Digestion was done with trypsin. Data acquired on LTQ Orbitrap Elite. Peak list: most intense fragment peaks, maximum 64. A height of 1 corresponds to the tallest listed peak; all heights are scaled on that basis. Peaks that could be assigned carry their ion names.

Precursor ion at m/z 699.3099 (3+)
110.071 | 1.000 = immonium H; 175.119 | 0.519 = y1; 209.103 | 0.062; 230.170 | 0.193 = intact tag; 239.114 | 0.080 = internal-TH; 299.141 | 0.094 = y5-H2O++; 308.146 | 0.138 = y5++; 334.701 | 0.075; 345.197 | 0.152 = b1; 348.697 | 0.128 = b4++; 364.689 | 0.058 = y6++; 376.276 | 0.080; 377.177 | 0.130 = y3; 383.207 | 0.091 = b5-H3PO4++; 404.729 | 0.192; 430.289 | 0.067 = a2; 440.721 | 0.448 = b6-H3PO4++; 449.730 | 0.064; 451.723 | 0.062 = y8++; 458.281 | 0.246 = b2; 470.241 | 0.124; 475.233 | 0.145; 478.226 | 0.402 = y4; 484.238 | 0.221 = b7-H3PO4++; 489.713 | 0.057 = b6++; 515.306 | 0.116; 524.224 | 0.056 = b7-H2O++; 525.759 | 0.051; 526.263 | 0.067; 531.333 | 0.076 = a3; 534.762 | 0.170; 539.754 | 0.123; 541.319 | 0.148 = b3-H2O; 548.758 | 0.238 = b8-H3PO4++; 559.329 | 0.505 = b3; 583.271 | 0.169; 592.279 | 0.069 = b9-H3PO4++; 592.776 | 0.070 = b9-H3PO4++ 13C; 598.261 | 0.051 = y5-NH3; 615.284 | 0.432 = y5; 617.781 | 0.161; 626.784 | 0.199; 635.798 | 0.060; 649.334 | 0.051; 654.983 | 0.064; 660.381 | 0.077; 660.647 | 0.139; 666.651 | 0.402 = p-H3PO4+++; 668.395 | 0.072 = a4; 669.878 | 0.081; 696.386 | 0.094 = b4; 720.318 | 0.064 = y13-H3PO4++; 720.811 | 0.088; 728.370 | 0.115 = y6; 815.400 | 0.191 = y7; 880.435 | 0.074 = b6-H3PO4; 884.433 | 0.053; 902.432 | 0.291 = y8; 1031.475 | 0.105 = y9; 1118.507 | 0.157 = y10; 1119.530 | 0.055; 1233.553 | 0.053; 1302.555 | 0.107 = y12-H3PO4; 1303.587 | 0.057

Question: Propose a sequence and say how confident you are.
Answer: (tmt)-DLTHS(ph)DSESSLHTSDR
Confidence: very high, 99%

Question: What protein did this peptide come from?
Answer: Stromal interaction molecule 1 (Stim1, P84903), residues 515 to 530 (other genes whose proteins hold it: 1).